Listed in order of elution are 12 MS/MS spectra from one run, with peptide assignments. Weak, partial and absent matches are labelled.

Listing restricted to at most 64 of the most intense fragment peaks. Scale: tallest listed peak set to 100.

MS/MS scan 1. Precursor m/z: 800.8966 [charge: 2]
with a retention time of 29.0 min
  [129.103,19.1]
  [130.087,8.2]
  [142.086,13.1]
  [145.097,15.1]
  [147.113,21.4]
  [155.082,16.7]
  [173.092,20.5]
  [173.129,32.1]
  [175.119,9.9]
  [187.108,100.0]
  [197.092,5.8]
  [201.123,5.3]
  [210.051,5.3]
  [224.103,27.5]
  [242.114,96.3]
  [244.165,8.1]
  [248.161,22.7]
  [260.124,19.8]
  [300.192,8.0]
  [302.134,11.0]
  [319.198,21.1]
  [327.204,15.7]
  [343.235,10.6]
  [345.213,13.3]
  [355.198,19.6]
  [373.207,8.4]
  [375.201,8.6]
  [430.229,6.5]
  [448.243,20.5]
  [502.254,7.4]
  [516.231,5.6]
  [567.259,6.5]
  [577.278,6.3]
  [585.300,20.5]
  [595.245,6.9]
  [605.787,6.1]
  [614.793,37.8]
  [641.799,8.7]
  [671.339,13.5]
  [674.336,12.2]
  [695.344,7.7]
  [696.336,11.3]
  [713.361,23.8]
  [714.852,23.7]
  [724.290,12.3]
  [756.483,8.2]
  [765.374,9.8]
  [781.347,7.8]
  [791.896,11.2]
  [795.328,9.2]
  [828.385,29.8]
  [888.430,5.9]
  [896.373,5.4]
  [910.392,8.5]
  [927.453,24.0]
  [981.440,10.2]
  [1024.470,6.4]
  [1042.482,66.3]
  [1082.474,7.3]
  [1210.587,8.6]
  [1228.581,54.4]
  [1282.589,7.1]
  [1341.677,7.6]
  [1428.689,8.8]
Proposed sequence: ATSIK[Carboxymethyl]DVDQHEATK
Conf.: more likely than not, 75%
Runners-up: anything else (less likely, 25%)
Ions assigned: y1-H2O (129.103), y1-NH3 (130.087), a2 (145.097), y1 (147.113), b2-H2O (155.082), b2 (173.092), internal-SI-CO (173.129), internal-SI (201.123), b3-H2O (242.114), y2 (248.161), b3 (260.124), internal-IK[Carboxymethyl] (300.192), internal-K[Carboxymethyl]D (302.134), y3 (319.198), a4 (345.213), b4-H2O (355.198), b4 (373.207), y4-H2O (430.229), y4 (448.243), internal-SIK[Carboxymethyl]D (502.254), internal-K[Carboxymethyl]DVD (516.231), b10²⁺ (577.278), y5 (585.300), y10-H2O²⁺ (605.787), y10²⁺ (614.793), b11²⁺ (641.799), y11²⁺ (671.339), b6 (674.336), y6-H2O (695.344), y6-NH3 (696.336), y6 (713.361), y12²⁺ (714.852), y13²⁺ (765.374), p-H2O²⁺ (791.896), y7 (828.385), b8 (888.430), y8 (927.453), y9-H2O (1024.470), y9 (1042.482), y10 (1228.581), b11 (1282.589), y11 (1341.677), y12 (1428.689)

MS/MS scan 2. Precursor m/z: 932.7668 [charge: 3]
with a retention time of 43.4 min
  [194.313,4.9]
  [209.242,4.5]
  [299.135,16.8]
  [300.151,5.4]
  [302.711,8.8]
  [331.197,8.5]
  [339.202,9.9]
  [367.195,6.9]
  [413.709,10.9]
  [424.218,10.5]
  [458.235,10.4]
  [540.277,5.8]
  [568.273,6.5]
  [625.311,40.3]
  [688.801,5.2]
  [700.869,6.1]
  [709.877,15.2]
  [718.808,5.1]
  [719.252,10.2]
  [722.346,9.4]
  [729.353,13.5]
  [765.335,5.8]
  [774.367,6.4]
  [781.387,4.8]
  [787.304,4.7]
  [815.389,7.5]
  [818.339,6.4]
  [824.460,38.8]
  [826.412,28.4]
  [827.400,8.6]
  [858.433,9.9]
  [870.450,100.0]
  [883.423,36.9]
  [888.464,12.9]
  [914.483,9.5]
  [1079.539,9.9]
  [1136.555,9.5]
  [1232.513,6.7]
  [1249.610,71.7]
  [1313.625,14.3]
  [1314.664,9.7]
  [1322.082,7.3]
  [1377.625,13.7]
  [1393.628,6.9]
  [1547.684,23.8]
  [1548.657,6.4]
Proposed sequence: GPP[Oxidation]GPDGKP[Oxidation]GADGNP[Oxidation]GQP[Oxidation]GPVGPP[Oxidation]GTPGER
Conf.: less likely, 30%
Runners-up: GP[Oxidation]PGPDGKP[Oxidation]GADGNP[Oxidation]GQP[Oxidation]GPVGPP[Oxidation]GTPGER (less likely, 5%); anything else (more likely than not, 65%)
Ions assigned under the best match: internal-P[Oxidation]GQ (299.135), internal-P[Oxidation]GPV (367.195), y8²⁺ (413.709), internal-P[Oxidation]GPVG (424.218), y4 (458.235), y11²⁺ (540.277), internal-P[Oxidation]GPDGK (568.273), y13²⁺ (625.311), b8 (722.346), y7 (729.353), b17-H2O²⁺ (765.335), y16²⁺ (774.367), y8 (826.412), y9 (883.423), y11 (1079.539), y12 (1136.555), b14-NH3 (1232.513), y13 (1249.610), b17 (1547.684)

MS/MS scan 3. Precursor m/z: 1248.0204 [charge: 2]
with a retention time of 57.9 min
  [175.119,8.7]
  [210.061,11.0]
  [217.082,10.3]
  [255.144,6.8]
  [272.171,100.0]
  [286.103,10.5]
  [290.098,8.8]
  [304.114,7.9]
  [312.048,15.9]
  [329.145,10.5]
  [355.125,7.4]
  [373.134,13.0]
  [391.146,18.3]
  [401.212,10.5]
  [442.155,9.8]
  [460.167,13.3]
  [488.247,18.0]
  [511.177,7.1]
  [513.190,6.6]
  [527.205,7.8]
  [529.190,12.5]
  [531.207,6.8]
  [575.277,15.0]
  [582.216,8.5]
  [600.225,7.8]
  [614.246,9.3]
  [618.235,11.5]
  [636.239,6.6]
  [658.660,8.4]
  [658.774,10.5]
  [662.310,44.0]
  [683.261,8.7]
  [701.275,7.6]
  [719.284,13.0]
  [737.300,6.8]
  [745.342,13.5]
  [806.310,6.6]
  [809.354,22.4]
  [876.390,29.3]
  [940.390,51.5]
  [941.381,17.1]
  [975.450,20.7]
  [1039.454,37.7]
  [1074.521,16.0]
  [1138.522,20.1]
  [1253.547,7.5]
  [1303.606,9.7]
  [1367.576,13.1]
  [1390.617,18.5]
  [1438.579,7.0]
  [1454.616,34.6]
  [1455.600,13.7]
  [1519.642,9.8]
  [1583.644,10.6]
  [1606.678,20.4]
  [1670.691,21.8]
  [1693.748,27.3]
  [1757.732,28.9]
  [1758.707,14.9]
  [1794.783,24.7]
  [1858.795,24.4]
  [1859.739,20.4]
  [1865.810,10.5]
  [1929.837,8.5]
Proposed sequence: SSDTSSATSSESNDVVMM[Oxidation]SSSEPR with an M+1 precursor
Conf.: highly likely, 95%
Mods: oxidation on M18
Molecular formula: C94H156N28O47S2
Intensity explained: 74%
Species: Caenorhabditis elegans
Ions assigned: y1 (175.119), internal-DT (217.082), y2-NH3 (255.144), y2 (272.171), internal-SDT-H2O (286.103), b3 (290.098), internal-SDT (304.114), internal-NDV (329.145), b4-H2O (373.134), b4 (391.146), y3 (401.212), b5-H2O (460.167), y4 (488.247), y5 (575.277), b7-H2O (618.235), b7 (636.239), y6 (662.310), b8-H2O (719.284), b8 (737.300), y7-CH4SO (745.342), b9-H2O (806.310), y7 (809.354), y8-CH4SO (876.390), y8 (940.390), y9-CH4SO (975.450), y9 (1039.454), y10-CH4SO (1074.521), y10 (1138.522), y11 (1253.547), y12 (1367.576), y13-CH4SO (1390.617), y13 (1454.616), b15 (1455.600), y14 (1583.644), y15 (1670.691), y16 (1757.732), y17-CH4SO (1794.783), y17 (1858.795), y18-CH4SO (1865.810), y18 (1929.837)

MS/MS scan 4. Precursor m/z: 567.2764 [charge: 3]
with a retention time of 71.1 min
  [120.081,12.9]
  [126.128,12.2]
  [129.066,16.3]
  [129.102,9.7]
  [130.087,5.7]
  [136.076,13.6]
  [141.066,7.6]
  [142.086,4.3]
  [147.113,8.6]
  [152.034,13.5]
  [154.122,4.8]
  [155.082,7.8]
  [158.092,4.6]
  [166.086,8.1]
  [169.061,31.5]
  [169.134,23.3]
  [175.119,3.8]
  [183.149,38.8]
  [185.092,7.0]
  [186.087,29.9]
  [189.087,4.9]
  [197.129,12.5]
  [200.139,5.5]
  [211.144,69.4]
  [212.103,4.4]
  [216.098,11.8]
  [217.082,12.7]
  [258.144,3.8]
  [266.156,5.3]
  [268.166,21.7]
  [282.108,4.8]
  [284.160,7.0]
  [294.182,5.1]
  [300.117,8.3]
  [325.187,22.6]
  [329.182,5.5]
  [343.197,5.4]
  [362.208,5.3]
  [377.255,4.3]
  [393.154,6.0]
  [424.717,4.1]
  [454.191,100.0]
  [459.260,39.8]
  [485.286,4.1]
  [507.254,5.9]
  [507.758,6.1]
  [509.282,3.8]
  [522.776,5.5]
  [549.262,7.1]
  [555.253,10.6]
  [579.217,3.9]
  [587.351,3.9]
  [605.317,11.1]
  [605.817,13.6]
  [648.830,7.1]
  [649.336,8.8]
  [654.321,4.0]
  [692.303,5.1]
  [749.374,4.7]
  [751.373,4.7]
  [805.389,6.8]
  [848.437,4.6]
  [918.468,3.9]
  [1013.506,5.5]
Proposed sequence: GQTDSPVSSDHKPPVF with an M+2 precursor
Conf.: highly likely, 90%
Mods: none
Molecular formula: C74H112N20O26
Intensity explained: 29%
Species: Caenorhabditis elegans
Ions assigned: immonium F (120.081), a2 (158.092), y1 (166.086), b2-NH3 (169.061), b2 (186.087), internal-DSP-H2O (282.108), internal-SPV (284.160), y5²⁺ (294.182), internal-DSP (300.117), y3 (362.208), y4 (459.260), y9²⁺ (507.254), y9²⁺ 13C (507.758), y5 (587.351), y11²⁺ (605.317), y11²⁺ 13C (605.817), y12²⁺ (648.830), y12²⁺ 13C (649.336), y9 (1013.506)

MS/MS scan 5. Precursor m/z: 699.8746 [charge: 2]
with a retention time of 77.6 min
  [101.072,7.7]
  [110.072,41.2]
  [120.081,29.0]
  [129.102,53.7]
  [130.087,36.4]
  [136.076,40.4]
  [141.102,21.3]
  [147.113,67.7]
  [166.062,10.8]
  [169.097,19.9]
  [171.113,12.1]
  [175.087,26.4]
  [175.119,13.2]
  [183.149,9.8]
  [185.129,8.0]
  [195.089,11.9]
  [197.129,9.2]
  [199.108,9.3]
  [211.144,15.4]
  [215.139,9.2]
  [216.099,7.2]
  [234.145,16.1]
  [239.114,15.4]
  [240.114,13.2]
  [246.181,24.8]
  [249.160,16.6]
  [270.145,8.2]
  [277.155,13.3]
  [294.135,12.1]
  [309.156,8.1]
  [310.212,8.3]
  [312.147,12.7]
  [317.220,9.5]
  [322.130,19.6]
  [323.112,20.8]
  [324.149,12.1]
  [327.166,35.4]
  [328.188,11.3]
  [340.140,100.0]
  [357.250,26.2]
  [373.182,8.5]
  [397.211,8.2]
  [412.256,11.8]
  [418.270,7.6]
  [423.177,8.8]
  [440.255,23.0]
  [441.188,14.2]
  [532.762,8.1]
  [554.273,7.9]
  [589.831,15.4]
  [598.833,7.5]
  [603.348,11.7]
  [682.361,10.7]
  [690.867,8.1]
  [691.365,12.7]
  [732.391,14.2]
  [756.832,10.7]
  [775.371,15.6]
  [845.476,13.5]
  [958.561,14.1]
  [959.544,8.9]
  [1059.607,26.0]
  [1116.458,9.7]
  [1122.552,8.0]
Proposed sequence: W[Oxidation]HTLIEANTAVK
Conf.: more likely than not, 75%
Runners-up: anything else (less likely, 25%)
Ions assigned: immonium H (110.072), y1-H2O (129.102), y1-NH3 (130.087), y1 (147.113), internal-AV (171.113), a1 (175.087), internal-TL-H2O (197.129), internal-TL (215.139), internal-NT (216.099), internal-HT (239.114), y2 (246.181), a2 (312.147), y3 (317.220), b2-H2O (322.130), b2 (340.140), y4 (418.270), b3-H2O (423.177), b3 (441.188), b9-H2O²⁺ (532.762), b4 (554.273), y11-H2O²⁺ (589.831), y11²⁺ (598.833), y6 (603.348), p-H2O²⁺ (690.867), p-NH3²⁺ (691.365), y7 (732.391), y8 (845.476), y9 (958.561), y10 (1059.607)

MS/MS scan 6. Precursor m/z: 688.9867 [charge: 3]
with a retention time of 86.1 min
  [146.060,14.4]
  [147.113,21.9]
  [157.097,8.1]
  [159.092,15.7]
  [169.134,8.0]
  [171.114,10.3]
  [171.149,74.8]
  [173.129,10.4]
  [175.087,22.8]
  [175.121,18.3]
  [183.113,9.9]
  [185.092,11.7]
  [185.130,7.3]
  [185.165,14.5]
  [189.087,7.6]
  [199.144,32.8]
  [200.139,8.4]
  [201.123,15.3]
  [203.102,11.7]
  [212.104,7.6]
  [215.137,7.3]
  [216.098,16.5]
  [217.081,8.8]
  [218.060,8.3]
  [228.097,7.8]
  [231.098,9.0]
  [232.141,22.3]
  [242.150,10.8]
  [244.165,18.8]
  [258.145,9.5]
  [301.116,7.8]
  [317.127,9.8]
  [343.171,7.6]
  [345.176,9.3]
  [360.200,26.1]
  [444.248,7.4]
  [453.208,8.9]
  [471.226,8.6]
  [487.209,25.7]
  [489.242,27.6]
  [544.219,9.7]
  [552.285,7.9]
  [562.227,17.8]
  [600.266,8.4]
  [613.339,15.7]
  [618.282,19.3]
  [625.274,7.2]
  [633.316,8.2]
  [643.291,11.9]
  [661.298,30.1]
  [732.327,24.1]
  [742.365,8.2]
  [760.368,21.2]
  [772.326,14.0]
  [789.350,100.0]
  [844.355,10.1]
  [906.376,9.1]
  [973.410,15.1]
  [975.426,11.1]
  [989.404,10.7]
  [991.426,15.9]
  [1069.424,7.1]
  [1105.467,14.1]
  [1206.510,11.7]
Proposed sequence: VVGC[Carbamidomethyl]SSAVVTNW[Oxidation]GNEEQGR
Conf.: more likely than not, 75%
Runners-up: anything else (less likely, 25%)
Ions assigned: internal-VG (157.097), immonium W (159.092), internal-AV (171.114), a2 (171.149), internal-VT-CO (173.129), y1 (175.121), internal-VT-H2O (183.113), b2 (199.144), internal-VT (201.123), internal-TN (216.098), internal-GC[Carbamidomethyl] (218.060), y2 (232.141), internal-SAV (258.145), internal-GNE (301.116), internal-NW[Oxidation] (317.127), y3-NH3 (343.171), internal-SSAV (345.176), y3 (360.200), y8-H2O²⁺ (487.209), y4 (489.242), y5 (618.282), b7-H2O (643.291), b7 (661.298), y6 (732.327), b8 (760.368), y7-NH3 (772.326), y7 (789.350), y8-H2O (973.410), y8 (991.426), y9 (1105.467), y10 (1206.510)

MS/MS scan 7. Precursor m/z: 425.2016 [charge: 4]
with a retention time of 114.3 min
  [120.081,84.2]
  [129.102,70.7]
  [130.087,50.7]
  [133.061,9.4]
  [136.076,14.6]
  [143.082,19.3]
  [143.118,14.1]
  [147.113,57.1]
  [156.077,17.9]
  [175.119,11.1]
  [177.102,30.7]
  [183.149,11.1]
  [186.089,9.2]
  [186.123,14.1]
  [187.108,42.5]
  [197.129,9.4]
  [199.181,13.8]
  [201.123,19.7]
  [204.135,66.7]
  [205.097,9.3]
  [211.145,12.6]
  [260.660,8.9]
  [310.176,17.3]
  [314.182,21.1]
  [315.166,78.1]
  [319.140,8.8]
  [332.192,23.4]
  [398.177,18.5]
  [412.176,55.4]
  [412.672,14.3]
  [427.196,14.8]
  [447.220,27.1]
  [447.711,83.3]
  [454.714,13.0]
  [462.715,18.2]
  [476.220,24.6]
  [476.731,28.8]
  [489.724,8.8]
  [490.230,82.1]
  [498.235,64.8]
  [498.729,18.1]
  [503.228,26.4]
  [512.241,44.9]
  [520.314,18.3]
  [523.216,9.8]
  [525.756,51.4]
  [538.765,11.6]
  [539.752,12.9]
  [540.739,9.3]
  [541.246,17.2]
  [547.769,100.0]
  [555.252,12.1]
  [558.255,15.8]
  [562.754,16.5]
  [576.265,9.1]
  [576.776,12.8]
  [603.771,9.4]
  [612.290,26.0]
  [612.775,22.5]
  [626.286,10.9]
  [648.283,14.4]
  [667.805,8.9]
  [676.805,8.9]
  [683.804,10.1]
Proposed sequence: AAGFNLPNVTVEDQGK, carrying a calcium ion in place of two protons (+37.947 Da) at an undetermined site
Conf.: about even, 40%
Runners-up: anything else (about even, 60%)
Ions assigned: immonium F (120.081), y1-H2O (129.102), y1-NH3 (130.087), b2 (143.082), y1 (147.113), y2-H2O (186.123), y2-NH3 (187.108), y2 (204.135), y3-H2O (314.182), y3-NH3 (315.166), internal-GFN (319.140), y3 (332.192), y4 (447.220), y10²⁺ (562.754), y12-NH3²⁺ (667.805)

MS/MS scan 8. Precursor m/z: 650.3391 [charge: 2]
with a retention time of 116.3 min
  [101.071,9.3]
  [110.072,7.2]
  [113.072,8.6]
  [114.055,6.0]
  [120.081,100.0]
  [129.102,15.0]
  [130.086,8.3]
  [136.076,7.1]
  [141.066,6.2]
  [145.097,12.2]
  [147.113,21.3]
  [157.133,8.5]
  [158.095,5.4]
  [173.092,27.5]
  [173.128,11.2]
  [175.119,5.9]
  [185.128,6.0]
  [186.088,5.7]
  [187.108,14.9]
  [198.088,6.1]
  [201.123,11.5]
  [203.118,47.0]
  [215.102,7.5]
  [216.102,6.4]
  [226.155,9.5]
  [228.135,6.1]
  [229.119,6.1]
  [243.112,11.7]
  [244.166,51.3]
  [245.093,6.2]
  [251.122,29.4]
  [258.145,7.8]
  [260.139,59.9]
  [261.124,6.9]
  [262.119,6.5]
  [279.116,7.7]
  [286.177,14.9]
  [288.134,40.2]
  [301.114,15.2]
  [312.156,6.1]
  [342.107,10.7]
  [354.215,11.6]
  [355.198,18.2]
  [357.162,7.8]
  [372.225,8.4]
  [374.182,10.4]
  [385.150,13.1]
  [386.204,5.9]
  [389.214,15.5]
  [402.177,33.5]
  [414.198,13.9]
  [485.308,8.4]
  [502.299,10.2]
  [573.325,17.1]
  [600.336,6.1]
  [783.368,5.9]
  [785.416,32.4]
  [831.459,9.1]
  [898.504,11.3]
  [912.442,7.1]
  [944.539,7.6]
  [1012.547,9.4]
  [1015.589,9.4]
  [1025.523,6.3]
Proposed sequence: [Delta:H(2)C(2)]-NFNIGQDIQPK
Conf.: highly likely, 85%
Runners-up: anything else (less likely, 15%)
Mods: an acetaldehyde adduct on the N-terminus
Intensity explained: 59%
Species: Caenorhabditis elegans
Ions assigned: immonium Q (101.071), a1 (113.072), immonium F (120.081), y1-H2O (129.102), y1-NH3 (130.086), b1 (141.066), y1 (147.113), internal-GQ (186.088), internal-DI-CO (201.123), y2-H2O (226.155), internal-NI (228.135), internal-DI (229.119), y2 (244.166), a2 (260.139), internal-FN (262.119), b2 (288.134), internal-GQD (301.114), y3-H2O (354.215), y3-NH3 (355.198), y3 (372.225), a3 (374.182), b3-NH3 (385.150), b3 (402.177), internal-IGQD (414.198), y4 (485.308), y5 (600.336), y7 (785.416), y8 (898.504), y9 (1012.547)

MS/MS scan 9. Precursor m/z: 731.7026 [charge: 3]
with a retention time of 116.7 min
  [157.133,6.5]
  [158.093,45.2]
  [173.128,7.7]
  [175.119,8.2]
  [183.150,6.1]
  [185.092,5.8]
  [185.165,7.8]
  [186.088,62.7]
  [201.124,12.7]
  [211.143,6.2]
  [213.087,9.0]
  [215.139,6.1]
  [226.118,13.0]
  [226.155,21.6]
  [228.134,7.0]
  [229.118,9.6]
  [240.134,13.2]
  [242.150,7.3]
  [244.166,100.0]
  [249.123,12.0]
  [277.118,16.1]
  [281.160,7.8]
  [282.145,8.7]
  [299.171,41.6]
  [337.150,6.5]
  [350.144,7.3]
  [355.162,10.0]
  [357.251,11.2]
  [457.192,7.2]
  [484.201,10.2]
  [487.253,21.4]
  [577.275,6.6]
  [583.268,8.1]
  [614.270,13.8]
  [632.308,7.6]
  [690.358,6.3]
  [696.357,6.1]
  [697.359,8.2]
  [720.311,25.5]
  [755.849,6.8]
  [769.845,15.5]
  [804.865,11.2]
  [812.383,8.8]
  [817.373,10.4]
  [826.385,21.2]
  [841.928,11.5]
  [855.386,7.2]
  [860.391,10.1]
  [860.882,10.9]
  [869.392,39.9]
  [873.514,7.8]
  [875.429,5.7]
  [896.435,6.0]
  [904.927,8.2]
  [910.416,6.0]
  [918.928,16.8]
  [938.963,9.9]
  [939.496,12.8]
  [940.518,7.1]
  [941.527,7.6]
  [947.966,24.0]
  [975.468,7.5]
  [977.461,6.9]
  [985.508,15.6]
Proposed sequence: NALPDHVQIVEPQEEVLPK + a calcium ion in place of two protons (+37.947 Da) (site open)
Conf.: about even, 40%
Runners-up: anything else (about even, 60%)
Ions assigned: a2 (158.093), internal-LP-CO (183.150), internal-PD-CO (185.092), b2 (186.088), internal-EV-CO (201.124), internal-LP (211.143), internal-PD (213.087), internal-PQ (226.118), y2-H2O (226.155), internal-VQ (228.134), internal-EV (229.118), internal-QI (242.150), y2 (244.166), b3-H2O (281.160), b3-NH3 (282.145), b3 (299.171), internal-PQE-H2O (337.150), internal-PDH (350.144), internal-PQE (355.162), y3 (357.251), internal-PQEE (484.201), internal-PDHVQ (577.275), internal-PDHVQI (690.358), internal-PQEEVL (696.357), b14²⁺ (804.865), y14²⁺ (841.928), b15-H2O²⁺ (860.391), b15-NH3²⁺ (860.882), b15²⁺ (869.392), b16-NH3²⁺ (910.416), b16²⁺ (918.928), y16-H2O²⁺ (938.963), y16²⁺ (947.966), b17²⁺ (975.468)

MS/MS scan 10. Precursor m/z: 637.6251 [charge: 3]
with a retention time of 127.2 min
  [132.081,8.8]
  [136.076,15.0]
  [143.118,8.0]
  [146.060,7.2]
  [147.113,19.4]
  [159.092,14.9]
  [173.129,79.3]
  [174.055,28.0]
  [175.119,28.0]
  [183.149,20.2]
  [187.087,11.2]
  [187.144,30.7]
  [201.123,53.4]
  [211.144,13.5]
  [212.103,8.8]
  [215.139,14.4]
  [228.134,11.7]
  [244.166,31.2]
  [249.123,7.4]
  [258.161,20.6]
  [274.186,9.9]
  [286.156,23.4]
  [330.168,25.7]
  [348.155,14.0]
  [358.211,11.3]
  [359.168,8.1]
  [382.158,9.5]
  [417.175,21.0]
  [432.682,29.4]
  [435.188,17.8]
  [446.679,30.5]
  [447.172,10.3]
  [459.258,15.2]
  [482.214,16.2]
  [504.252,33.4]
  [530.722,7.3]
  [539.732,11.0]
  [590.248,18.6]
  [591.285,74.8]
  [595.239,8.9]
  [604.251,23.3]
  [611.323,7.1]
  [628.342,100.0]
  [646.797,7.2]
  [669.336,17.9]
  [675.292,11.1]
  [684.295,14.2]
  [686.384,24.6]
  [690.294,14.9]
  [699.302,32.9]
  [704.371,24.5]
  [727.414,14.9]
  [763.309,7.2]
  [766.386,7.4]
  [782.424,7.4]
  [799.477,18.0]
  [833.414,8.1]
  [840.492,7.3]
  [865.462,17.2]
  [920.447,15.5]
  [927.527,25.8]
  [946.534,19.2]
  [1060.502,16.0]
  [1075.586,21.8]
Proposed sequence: VWLDPNEVSEISGANSR, carrying a calcium ion in place of two protons (+37.947 Da) at an undetermined site
Conf.: highly likely, 90%
Species: Caenorhabditis elegans
Ions assigned: immonium W (159.092), y1 (175.119), a2 (258.161), b2 (286.156), internal-SEI (330.168), y3-NH3 (359.168), y5 (504.252), y6 (591.285), b5 (611.323), y13-H2O²⁺ (690.294), y13²⁺ (699.302), y7 (704.371), y8 (833.414), y9 (920.447)

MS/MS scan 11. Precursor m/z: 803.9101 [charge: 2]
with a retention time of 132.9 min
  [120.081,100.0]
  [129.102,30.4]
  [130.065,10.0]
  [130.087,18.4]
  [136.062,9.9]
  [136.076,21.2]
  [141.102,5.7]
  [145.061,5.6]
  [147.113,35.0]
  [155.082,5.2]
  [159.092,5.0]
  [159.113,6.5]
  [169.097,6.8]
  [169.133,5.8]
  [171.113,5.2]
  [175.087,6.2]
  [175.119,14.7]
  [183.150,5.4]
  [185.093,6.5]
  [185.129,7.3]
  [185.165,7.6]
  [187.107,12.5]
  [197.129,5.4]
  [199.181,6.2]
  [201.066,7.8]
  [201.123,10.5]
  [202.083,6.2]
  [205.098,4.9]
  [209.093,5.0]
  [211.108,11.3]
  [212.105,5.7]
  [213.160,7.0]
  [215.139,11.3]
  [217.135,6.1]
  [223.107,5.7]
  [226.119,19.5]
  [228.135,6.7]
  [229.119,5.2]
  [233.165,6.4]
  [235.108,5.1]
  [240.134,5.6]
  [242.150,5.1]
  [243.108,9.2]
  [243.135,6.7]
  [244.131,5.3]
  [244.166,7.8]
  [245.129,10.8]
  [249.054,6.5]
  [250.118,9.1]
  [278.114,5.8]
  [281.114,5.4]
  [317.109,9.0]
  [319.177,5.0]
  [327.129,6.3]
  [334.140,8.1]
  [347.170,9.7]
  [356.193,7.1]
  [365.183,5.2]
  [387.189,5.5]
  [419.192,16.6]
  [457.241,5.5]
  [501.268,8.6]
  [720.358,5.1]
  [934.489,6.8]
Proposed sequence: GSVSNDLTLNQLW[Dioxidation]K
Conf.: about even, 40%
Runners-up: anything else (about even, 60%)
Ions assigned: y1-H2O (129.102), y1-NH3 (130.087), b2 (145.061), y1 (147.113), immonium W (159.092), b3-H2O (226.119), b3 (244.131), y2-H2O (347.170), y2 (365.183), y5 (720.358), y7 (934.489)

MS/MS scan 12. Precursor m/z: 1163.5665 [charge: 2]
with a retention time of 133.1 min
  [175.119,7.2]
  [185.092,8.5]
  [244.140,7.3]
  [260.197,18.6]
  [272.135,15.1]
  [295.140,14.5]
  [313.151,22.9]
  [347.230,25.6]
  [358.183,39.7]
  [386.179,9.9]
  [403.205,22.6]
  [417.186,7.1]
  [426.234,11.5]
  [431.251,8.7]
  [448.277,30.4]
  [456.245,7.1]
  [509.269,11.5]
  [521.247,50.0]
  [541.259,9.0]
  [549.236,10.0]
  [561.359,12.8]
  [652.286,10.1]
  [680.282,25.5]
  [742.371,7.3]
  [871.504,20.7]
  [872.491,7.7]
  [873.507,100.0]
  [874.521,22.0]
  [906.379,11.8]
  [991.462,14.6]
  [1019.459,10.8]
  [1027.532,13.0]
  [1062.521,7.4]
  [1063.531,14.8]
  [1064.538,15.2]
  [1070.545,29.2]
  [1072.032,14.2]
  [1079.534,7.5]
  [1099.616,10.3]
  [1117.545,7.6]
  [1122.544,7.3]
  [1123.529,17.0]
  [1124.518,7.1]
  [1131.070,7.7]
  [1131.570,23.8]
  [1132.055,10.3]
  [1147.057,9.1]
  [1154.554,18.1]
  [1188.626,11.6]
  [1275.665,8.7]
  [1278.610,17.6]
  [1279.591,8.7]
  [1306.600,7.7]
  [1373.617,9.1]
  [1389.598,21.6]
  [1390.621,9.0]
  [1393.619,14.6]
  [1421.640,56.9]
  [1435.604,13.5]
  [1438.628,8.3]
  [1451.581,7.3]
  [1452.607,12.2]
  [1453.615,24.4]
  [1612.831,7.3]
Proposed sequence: unassigned

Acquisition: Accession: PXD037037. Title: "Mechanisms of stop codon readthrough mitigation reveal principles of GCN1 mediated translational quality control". The study's record names Caenorhabditis elegans and Homo sapiens. Proteolysis: trypsin. MS2 spectra: HCD, acquired on Q Exactive HF.